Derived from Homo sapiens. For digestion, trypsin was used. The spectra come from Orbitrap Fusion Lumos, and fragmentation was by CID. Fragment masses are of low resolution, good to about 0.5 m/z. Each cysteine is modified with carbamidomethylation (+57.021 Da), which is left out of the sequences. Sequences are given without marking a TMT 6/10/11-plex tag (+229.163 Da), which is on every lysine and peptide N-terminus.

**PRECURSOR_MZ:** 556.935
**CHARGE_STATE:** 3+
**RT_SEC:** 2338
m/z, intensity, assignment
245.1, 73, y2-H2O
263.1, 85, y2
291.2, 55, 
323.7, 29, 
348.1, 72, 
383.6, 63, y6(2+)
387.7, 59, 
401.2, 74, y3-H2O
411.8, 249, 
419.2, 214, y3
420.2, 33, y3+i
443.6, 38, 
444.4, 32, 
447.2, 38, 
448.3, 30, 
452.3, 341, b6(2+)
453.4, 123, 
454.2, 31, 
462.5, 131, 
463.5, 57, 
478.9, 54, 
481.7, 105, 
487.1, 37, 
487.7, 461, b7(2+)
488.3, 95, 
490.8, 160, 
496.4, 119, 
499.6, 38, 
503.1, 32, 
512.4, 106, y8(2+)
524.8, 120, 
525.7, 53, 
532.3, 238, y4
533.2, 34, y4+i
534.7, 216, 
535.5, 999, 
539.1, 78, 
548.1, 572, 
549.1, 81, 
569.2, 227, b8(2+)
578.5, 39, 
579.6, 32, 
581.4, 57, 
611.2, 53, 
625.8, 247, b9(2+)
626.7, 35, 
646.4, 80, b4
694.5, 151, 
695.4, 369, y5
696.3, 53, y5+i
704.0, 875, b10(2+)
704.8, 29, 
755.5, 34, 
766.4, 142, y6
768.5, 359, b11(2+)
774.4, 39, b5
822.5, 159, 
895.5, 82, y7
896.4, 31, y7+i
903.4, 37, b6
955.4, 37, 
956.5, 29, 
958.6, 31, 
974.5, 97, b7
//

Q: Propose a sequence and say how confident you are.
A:
1. AESEQEAYLRED, 0.99

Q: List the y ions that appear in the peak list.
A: y2, y3, y4, y5, y6, y7 and y8.

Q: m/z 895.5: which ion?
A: You are looking at y7 at m/z 895.5, which corresponds to the last 7 residues (EAYLRED), charge 1+.

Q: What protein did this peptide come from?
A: Diablo IAP-binding mitochondrial protein (DIABLO, Q9NR28), residues 228 to 239.